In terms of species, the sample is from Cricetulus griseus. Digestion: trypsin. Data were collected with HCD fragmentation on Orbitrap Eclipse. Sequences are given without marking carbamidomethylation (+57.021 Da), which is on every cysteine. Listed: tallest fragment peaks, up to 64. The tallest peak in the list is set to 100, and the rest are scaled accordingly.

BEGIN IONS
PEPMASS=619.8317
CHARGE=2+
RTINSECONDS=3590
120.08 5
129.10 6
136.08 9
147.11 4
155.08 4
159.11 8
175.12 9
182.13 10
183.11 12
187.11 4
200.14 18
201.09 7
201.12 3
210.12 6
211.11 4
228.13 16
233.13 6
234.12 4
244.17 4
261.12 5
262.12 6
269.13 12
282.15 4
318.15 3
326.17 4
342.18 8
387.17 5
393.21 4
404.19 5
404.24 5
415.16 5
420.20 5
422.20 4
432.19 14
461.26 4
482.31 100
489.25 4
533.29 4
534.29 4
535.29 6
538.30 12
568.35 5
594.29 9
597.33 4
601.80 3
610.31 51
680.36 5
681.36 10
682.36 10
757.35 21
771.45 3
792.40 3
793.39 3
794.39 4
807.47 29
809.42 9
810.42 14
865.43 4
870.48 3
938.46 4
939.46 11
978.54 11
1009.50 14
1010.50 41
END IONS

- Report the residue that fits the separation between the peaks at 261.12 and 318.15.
  Subtraction gives 57.03, which matches the residue mass of glycine (G) (57.02).

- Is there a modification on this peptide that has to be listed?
  No reportable modification.

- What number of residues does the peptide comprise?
  It has 11 residues.

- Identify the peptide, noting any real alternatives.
  YPGNPLDPPLR [0.99]

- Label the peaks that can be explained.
  175.12  y1
482.31  y4
597.33  y5
807.47  y7
404.24  y7++
978.54  y9
538.30  y10++
261.12  b2
318.15  b3
432.19  b4
757.35  b7
415.16  b4-NH3
233.13  a2
404.19  a4
269.13  internal-PGN
326.17  internal-PLD
594.29  internal-PGNPLD
136.08  Y immonium

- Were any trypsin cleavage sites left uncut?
  None were missed.

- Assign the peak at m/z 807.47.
  The ion observed at m/z 807.47 is y7. It represents the last 7 residues (PLDPPLR), charge 1+.